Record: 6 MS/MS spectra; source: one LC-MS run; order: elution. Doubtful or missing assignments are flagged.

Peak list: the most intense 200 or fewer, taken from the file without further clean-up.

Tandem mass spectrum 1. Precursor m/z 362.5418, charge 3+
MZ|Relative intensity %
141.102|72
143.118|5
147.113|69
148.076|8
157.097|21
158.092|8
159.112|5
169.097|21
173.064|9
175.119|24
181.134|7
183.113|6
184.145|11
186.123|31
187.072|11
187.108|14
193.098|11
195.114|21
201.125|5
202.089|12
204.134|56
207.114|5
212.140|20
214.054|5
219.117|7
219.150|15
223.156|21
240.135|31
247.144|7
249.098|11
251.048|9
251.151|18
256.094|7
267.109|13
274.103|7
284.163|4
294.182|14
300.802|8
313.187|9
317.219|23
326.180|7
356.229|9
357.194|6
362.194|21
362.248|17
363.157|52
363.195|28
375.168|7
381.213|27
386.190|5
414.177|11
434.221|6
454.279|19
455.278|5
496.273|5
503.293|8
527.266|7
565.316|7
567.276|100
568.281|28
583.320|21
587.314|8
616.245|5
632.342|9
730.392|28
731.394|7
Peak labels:
147.113	y1
204.134	y2
240.135	b2-NH3
186.123	y2-H2O
730.392	y6
317.219	y3
583.320	y5
454.279	y4
187.108	y2-NH3
414.177	internal-FEH
356.229	b3
632.342	b5
503.293	b4
731.394	y6 isotope
565.316	y5-H2O
455.278	y4 isotope
159.112	y3++
What it could be:
  (+57.02)-AKVFEHIGK: 50%
  AK(+57.02)VFEHIGK: 25%
  something else: 25%

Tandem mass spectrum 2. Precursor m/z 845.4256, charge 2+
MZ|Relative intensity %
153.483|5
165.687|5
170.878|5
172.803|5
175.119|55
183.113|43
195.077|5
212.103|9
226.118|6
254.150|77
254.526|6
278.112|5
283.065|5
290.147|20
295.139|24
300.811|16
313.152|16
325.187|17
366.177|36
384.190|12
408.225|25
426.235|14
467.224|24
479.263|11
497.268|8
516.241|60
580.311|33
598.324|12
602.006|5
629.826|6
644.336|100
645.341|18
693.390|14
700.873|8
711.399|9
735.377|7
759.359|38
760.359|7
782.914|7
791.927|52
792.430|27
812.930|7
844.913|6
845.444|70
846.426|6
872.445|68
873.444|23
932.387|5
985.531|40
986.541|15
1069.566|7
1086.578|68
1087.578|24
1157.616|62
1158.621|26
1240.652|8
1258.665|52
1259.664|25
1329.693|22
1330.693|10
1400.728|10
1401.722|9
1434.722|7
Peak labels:
872.445	b8
1086.578	b10
175.119	y1
985.531	b9
759.359	b7
1087.578	b10 isotope
873.444	b8 isotope
290.147	y2
986.541	b9 isotope
1400.728	b12
1401.722	b12 isotope
700.873	y12++
760.359	b7 isotope
735.377	y13-H2O++
1069.566	b10-NH3
What it could be:
  W(+15.99)SGARNAILTQWDR: 70%
  something else: 30%

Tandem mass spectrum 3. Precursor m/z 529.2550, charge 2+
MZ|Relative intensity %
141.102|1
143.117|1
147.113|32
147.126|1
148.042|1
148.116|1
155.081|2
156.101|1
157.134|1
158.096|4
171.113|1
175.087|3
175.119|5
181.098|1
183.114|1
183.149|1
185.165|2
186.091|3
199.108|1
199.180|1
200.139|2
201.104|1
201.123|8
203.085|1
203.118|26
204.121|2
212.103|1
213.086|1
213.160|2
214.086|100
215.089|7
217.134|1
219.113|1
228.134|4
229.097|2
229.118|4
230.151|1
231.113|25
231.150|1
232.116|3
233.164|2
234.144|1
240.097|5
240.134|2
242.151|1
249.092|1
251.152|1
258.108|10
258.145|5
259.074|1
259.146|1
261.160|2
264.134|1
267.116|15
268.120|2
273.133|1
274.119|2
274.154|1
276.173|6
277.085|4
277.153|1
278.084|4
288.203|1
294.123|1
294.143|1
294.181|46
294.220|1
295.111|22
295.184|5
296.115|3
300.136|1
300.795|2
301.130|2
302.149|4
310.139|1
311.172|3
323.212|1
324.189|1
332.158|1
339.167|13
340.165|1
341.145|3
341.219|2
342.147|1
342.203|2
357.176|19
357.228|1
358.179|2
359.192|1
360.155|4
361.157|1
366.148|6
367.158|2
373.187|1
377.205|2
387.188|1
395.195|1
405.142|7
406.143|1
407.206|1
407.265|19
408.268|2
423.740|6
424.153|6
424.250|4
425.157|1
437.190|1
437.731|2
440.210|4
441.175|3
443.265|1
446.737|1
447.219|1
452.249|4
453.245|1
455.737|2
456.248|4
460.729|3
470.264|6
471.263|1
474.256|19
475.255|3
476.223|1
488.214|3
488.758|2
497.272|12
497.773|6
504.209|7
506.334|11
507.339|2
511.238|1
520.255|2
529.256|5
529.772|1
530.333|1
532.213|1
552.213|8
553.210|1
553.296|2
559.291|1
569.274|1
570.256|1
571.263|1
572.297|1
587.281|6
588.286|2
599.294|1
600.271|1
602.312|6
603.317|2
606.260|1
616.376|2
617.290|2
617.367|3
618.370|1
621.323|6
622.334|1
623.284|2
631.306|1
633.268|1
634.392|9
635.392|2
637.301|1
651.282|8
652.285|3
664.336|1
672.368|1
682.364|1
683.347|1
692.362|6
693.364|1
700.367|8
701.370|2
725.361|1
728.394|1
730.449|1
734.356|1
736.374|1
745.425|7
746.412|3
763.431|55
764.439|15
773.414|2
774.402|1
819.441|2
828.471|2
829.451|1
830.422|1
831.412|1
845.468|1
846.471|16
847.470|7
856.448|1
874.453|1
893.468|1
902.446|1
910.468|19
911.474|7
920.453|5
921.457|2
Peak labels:
147.113	y1
231.113	b2-CH4SO
295.111	b2
474.256	y4
910.468	y8
267.116	a2
911.474	y8 isotope
692.362	y6
366.148	b3
621.323	y5
258.145	y2-H2O
529.256	precursor++
302.149	b3-CH4SO
456.248	y4-H2O
229.118	y4-NH3++
475.255	y4 isotope
232.116	b2-CH4SO isotope
296.115	b2 isotope
455.737	y8++
520.255	precursor-H2O++
268.120	a2 isotope
377.205	y3
373.187	b4-CH4SO
693.364	y6 isotope
148.116	y1 isotope
259.146	y2-H2O isotope
437.190	b4
446.737	y8-H2O++
359.192	y3-H2O
What it could be:
  M(+15.99)FAAFPTT(+27.99)K: 70%
  M(+15.99)FAAFPT(+27.99)TK: 15%

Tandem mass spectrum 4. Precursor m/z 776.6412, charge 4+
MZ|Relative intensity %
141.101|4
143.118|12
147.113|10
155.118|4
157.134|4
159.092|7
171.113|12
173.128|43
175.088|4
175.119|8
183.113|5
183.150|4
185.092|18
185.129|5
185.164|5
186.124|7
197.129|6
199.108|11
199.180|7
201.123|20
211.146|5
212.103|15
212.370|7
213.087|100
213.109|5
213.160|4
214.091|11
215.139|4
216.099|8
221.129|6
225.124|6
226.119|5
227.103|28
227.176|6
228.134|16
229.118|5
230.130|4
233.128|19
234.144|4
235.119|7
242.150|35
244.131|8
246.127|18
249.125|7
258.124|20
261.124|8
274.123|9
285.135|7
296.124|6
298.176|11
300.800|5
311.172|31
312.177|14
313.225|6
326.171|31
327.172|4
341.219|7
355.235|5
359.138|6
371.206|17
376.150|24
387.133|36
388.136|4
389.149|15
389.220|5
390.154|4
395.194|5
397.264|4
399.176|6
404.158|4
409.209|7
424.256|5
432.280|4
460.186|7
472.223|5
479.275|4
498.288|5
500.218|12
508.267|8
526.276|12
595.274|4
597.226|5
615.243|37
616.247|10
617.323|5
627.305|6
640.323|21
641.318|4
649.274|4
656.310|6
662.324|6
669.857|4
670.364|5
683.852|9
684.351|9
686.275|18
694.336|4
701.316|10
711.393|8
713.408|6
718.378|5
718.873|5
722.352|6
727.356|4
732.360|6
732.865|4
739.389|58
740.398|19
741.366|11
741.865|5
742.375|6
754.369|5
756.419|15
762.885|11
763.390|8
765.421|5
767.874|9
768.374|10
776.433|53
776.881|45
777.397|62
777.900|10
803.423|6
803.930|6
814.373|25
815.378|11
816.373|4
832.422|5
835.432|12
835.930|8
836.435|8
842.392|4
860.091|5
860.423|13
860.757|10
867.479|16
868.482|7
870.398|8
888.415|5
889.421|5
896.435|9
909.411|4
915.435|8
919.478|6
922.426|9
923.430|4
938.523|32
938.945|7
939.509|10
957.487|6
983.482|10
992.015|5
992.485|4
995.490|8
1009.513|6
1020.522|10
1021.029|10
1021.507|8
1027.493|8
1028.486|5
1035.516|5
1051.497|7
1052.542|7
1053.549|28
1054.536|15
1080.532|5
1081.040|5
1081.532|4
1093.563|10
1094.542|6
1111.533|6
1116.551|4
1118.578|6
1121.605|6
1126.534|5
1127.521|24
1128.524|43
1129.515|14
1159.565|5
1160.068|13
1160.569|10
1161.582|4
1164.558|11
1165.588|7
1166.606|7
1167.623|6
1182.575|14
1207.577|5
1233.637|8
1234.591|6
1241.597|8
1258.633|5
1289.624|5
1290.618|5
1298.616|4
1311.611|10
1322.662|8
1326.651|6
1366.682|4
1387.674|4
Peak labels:
173.128	a2
311.172	y5++
201.123	b2
371.206	y3
1160.068	y20++ isotope
860.423	y22+++ isotope
835.432	y14++
298.176	b3
1021.029	y18++ isotope
147.113	y1
1093.563	y19-NH3++
1020.522	y18++
1160.569	y20++ 2nd isotope
860.757	y22+++ 2nd isotope
896.435	y7
836.435	y14++ 2nd isotope
508.267	y4
835.930	y14++ isotope
1322.662	y11
1009.513	y8
183.113	b2-H2O
860.091	y22+++
1289.624	y22++
1159.565	y20++
718.378	y12++
992.015	y17++
395.194	b4-H2O
992.485	y8-NH3
234.144	y2
What it could be:
  SLPDLPYDYGALEPHINAQIM(+15.99)QLHHSK: 90%

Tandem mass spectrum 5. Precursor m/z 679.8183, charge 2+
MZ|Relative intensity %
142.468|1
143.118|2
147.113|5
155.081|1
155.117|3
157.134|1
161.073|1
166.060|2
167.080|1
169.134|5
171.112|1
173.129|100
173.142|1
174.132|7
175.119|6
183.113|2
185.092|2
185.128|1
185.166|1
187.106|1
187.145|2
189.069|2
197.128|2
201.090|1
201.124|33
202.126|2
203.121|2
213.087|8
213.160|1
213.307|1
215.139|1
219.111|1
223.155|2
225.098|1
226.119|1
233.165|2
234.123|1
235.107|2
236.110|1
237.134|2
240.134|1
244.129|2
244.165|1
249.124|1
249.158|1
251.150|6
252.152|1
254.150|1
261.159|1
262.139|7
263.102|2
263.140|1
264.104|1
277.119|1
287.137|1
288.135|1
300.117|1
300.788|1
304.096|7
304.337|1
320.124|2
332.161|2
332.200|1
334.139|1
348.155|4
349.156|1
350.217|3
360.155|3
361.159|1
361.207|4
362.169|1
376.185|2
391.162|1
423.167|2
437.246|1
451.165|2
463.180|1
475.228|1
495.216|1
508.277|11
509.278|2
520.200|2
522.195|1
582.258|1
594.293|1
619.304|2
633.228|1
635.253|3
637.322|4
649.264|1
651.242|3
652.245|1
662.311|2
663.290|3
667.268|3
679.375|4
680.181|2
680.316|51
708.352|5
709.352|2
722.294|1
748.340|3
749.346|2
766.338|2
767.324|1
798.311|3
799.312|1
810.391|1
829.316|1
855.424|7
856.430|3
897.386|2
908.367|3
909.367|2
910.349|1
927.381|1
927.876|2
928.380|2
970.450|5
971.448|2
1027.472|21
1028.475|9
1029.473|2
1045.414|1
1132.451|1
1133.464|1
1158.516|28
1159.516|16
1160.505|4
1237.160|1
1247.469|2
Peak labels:
173.129	a2
201.124	b2
1158.516	y10
1027.472	y9
1159.516	y10 isotope
508.277	y4
1028.475	y9 isotope
262.139	y2
174.132	a2 isotope
855.424	y7
304.096	internal-MGD
708.352	y6
970.450	y8
147.113	y1
348.155	internal-FAQ(+0.98)
361.207	y3
637.322	y5
856.430	y7 isotope
202.126	b2 isotope
709.352	y6 isotope
376.185	internal-Q(+0.98)FV
235.107	internal-DF-CO
971.448	y8 isotope
263.102	internal-DF
183.113	b2-H2O
1029.473	y9 2nd isotope
509.278	y4 isotope
189.069	internal-MG
451.165	internal-MGDF
320.124	internal-GDF
619.304	y5-H2O
244.129	y2-H2O
332.161	b3
463.180	internal-DFAQ(+0.98)
362.169	internal-FVD
219.111	internal-FA
263.140	y2 isotope
391.162	internal-GDFA
249.124	internal-Q(+0.98)F-CO
161.073	internal-MG-CO
277.119	internal-Q(+0.98)F
334.139	internal-DFA
349.156	internal-FAQ(+0.98) isotope
288.135	internal-VMG
What it could be:
  TVMGDFAQ(+0.98)FVDK: 99%

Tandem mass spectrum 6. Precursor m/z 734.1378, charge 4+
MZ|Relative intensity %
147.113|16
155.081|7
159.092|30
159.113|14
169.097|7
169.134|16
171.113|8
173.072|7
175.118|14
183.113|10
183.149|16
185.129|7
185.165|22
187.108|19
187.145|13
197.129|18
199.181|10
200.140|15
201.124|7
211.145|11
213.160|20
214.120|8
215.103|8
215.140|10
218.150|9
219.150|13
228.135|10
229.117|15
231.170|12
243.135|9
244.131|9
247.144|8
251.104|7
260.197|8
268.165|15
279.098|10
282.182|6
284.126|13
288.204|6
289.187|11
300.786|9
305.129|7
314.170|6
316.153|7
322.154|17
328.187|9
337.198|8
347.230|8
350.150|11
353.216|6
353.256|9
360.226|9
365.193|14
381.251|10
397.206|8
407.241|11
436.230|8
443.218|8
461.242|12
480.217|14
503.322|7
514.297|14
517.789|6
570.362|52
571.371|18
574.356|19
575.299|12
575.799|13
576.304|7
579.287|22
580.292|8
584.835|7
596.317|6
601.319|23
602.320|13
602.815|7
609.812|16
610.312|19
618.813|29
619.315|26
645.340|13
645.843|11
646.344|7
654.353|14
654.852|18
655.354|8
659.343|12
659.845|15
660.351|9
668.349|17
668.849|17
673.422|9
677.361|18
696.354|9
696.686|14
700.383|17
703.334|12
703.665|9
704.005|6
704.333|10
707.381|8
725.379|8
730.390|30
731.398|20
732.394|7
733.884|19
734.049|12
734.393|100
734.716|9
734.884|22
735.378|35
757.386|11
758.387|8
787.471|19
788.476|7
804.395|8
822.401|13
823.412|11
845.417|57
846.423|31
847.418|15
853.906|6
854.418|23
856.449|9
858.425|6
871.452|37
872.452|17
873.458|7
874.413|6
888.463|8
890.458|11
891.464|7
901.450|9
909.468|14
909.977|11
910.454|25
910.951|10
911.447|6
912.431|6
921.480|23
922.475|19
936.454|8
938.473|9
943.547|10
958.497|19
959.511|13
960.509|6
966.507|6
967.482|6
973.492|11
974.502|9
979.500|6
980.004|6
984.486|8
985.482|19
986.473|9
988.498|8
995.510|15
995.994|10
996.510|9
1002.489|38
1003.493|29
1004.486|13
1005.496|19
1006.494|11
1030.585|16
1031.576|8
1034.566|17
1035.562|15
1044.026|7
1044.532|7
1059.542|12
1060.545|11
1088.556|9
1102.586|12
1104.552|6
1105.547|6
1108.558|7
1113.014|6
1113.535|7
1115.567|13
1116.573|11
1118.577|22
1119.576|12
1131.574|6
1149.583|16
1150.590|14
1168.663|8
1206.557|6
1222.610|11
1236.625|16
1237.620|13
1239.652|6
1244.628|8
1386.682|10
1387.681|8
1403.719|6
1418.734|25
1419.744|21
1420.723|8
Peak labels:
845.417	y8
570.362	y6
1002.489	b9
871.452	b8
846.423	y8 isotope
730.390	y7
1003.493	b9 isotope
1418.734	y13
601.319	b5
854.418	b8-NH3
1419.744	y13 isotope
731.398	y7 isotope
985.482	b9-NH3
733.884	precursor++++
958.497	y9
872.452	b8 isotope
700.383	b6
147.113	y1
200.140	y2-H2O
909.468	y17++
602.320	b5 isotope
1115.567	b10
1059.542	y10
909.977	y17++ isotope
1060.545	y10 isotope
1116.573	b10 isotope
1222.610	y11
289.187	y3
1386.682	b13
360.226	y4
218.150	y2
974.502	a9
436.230	b8++
1387.681	b13 isotope
984.486	b9-H2O
1244.628	b11
214.120	internal-AAA
201.124	y2-NH3
873.458	b8 2nd isotope
1108.558	y21-NH3++
314.170	internal-IEA
282.182	internal-PLA
979.500	b18-NH3++
980.004	b18-NH3++ isotope
353.216	internal-PLAA
858.425	b23+++
What it could be:
  KTEEIVNGMIEAAKPVYTLDC(+57.02)PLAAAK at M+1: 99%

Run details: Origin (species): Rattus norvegicus. Experimental condition: strain: Sprague-Dawley; material: liver; treatment: disulfiram; dose: 100 mg/kg body weight; medium: standard diet; time: 12 weeks. Protein cleavage by trypsin. Setup: Q Exactive, HCD.